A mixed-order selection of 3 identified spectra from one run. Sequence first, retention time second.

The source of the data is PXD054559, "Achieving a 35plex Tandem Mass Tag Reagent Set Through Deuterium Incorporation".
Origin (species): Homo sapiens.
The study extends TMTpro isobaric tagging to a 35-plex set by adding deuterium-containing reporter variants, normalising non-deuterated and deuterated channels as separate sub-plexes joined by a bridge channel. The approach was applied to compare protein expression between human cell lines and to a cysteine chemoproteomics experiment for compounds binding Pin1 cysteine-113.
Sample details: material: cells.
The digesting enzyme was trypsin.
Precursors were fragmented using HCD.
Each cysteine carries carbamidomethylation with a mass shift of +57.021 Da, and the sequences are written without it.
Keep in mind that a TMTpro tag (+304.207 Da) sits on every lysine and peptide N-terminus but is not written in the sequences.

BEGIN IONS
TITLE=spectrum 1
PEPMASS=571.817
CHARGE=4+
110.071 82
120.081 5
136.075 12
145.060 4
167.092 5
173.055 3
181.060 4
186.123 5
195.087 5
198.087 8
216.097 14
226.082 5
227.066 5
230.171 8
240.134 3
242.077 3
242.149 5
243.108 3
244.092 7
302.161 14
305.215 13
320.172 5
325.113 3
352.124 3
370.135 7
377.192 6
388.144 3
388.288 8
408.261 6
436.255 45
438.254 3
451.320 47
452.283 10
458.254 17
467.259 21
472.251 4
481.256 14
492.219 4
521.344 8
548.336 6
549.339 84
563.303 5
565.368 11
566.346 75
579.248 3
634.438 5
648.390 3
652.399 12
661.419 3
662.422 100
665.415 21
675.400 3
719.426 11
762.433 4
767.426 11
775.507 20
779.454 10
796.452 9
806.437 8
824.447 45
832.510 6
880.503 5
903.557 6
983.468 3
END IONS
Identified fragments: 145.06 [int(GS)], 173.06 [int(DG)], 198.09 [int(SQ-18)], 216.10 [int(SQ)], 242.15 [int(IQ)], 243.11 [int(QN)], 244.09 [int(QD)], 305.22 [cleaved tag], 388.14 [int(QDGS)], 408.26 [a1], 436.26 [b1], 451.32 [y1], 521.34 [a2], 548.34 [y2-18], 549.34 [b2], 566.35 [y2], 648.39 [y3-17], 662.42 [b3], 665.42 [y3], 762.43 [y4-17], 775.51 [b4], 779.45 [y4], 880.50 [y5], 903.56 [b5]
Putative peptide: MILIQDGSQNTNVDK 0.99
tR = 59.6 min

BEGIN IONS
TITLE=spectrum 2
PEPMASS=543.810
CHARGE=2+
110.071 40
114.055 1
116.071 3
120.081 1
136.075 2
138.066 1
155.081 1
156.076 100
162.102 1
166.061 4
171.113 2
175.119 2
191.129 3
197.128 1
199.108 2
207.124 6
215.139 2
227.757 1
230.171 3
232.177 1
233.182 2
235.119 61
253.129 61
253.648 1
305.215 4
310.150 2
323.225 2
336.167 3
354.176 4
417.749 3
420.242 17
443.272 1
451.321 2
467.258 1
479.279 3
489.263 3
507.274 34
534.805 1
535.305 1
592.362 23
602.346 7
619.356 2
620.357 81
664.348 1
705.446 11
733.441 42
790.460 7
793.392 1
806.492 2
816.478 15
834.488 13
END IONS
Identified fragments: 110.07 [imm. H], 138.07 [y1-18], 156.08 [y1], 171.11 [int(TP-28)], 197.13 [int(IT-18)], 199.11 [int(TP)], 215.14 [int(IT)], 235.12 [y2-18], 253.13 [y2], 305.22 [cleaved tag], 336.17 [y3-18], 354.18 [y3], 420.24 [b1], 467.26 [y4], 479.28 [a2], 489.26 [b2-18], 507.27 [b2], 534.81 [precursor-18^2+], 535.31 [precursor-18^2+ M+1], 592.36 [a3], 602.35 [b3-18], 620.36 [b3], 705.45 [a4], 733.44 [b4], 806.49 [a5], 816.48 [b5-18], 834.49 [b5]
Putative peptide: DSLITPH 0.99
tR = 25.9 min

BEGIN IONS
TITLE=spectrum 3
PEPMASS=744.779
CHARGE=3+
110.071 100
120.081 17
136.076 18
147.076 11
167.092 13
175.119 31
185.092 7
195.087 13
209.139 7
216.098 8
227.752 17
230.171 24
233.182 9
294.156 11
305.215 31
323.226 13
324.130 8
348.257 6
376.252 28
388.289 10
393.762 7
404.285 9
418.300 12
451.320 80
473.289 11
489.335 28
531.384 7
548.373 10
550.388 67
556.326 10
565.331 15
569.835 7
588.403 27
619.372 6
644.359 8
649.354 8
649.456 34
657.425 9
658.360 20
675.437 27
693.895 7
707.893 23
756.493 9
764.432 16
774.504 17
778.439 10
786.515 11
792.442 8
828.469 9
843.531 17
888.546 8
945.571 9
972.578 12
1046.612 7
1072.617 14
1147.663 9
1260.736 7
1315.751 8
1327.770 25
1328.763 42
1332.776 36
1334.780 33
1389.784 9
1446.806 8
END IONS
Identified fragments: 110.07 [imm. H], 167.09 [int(GH-28)], 195.09 [int(GH)], 294.16 [int(GHV)], 305.22 [cleaved tag], 324.13 [int(EGH)], 348.26 [a1], 376.25 [b1], 393.76 [y4^2+], 451.32 [y1], 489.34 [b2], 550.39 [y2], 588.40 [b3], 649.46 [y3], 657.43 [b4-18], 675.44 [b4], 756.49 [b5-18], 774.50 [b5], 786.52 [y4], 792.44 [b13^2+], 843.53 [y5], 888.55 [b6], 945.57 [b7], 972.58 [y6], 1046.61 [b8], 1147.66 [b9], 1260.74 [b10], 1389.78 [b11], 1446.81 [b12]
Putative peptide: AIVSVNGTTIEGHVVK 0.99
tR = 54.4 min